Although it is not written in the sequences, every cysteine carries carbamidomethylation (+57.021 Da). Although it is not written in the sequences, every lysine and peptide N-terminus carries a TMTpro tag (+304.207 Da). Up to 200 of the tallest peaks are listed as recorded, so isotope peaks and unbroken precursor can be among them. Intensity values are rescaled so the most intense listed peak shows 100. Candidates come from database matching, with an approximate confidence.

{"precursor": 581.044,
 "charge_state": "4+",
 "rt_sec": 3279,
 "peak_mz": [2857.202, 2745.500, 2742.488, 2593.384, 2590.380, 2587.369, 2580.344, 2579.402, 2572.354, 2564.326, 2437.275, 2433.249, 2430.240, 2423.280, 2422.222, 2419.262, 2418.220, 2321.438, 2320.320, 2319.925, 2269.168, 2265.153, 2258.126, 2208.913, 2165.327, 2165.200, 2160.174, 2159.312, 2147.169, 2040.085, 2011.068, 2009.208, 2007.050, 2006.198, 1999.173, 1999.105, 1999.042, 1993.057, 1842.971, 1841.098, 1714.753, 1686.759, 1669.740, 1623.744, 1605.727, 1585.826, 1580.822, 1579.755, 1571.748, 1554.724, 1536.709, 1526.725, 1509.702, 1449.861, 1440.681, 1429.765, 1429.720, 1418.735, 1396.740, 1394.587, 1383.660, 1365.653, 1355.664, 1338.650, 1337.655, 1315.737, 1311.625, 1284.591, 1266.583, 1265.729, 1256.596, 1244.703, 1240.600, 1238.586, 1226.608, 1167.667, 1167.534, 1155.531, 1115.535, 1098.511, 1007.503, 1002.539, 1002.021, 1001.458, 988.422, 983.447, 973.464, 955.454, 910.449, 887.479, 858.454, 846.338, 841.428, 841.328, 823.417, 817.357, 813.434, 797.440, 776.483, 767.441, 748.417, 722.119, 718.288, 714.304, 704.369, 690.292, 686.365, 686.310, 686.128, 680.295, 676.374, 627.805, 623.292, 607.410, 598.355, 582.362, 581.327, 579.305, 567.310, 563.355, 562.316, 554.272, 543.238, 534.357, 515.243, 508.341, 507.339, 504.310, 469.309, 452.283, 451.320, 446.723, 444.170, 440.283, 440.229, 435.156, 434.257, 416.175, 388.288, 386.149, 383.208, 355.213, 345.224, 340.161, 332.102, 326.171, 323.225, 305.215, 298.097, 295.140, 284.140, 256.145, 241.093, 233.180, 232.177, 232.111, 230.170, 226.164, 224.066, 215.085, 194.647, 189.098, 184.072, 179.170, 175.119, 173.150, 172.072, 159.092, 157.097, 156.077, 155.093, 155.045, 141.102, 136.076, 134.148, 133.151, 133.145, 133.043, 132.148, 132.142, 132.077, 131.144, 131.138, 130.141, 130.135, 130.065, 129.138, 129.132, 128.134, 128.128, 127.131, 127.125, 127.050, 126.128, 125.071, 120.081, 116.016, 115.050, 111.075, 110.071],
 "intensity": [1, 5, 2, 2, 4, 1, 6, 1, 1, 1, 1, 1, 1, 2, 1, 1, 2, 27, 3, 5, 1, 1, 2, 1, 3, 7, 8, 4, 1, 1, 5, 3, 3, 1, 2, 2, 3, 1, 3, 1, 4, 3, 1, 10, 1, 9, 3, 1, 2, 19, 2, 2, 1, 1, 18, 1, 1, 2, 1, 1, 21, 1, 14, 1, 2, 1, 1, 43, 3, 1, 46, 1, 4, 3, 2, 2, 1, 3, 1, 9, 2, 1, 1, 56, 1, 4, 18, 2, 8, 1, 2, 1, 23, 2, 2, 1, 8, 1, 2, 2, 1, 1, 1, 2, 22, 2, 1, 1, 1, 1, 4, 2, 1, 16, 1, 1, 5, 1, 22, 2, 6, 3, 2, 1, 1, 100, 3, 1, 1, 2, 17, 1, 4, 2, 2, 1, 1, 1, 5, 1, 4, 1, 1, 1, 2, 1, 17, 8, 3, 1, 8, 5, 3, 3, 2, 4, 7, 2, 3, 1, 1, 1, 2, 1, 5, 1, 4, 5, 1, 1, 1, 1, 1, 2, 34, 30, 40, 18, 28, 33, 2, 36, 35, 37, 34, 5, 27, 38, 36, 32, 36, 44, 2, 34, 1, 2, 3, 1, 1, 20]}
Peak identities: y1 at 451.320, y1²⁺ at 226.164, y2 at 508.341, y3 at 607.410, y4 at 767.441, b1 at 452.283, b2 at 567.310, b3 at 704.369, b4 at 841.428, b5 at 1001.458, b6 at 1098.511, b7 at 1284.591, b8 at 1383.660, b9 at 1440.681, b10 at 1554.724, b11 at 1714.753, b3-H2O at 686.365, b4-H2O at 823.417, b5-H2O at 983.447, b7-H2O at 1266.583, b8-H2O at 1365.653, b10-H2O at 1536.709, a3 at 676.374, a4 at 813.434, a5 at 973.464, a7 at 1256.596, a8 at 1355.664, a10 at 1526.725, a11 at 1686.759, internal VG at 157.097, internal GN at 172.072, internal PW-CO at 256.145, internal PW at 284.140, internal HC at 298.097, internal GNC at 332.102, internal PWV at 383.208, internal HHC at 435.156, internal PWVG at 440.229, internal CPW at 444.170, internal CPWV at 543.238, internal PWVGN at 554.272, internal PWVGNC at 714.304, H immonium at 110.071, F immonium at 120.081, C(cam) immonium at 133.043, W immonium at 159.092, tag ion at 305.215, reporter ion at 126.128, reporter ion at 127.125, reporter ion at 127.131, reporter ion at 128.128, reporter ion at 128.134, reporter ion at 129.132, reporter ion at 129.138, reporter ion at 130.135, reporter ion at 130.141, reporter ion at 131.138, reporter ion at 131.144, reporter ion at 132.142, reporter ion at 132.148, reporter ion at 133.145, reporter ion at 133.151, reporter ion at 134.148, H immonium M+1 at 111.075
Match: FDHHCPWVGNCVGK (99%)
Calculated mass: 2320.1491 Da; Explained intensity: 77%; Cleavages seen: 13 of 13; Residues the ladder does not order: none

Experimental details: Sample origin: Rattus norvegicus. Recorded for this sample: material: hippocampus; time: young adult (8 weeks old at start); tmt mix: ethanol gavage and water gavage rats; fraction: 9. The protease used was trypsin. Recorded on Q Exactive HF.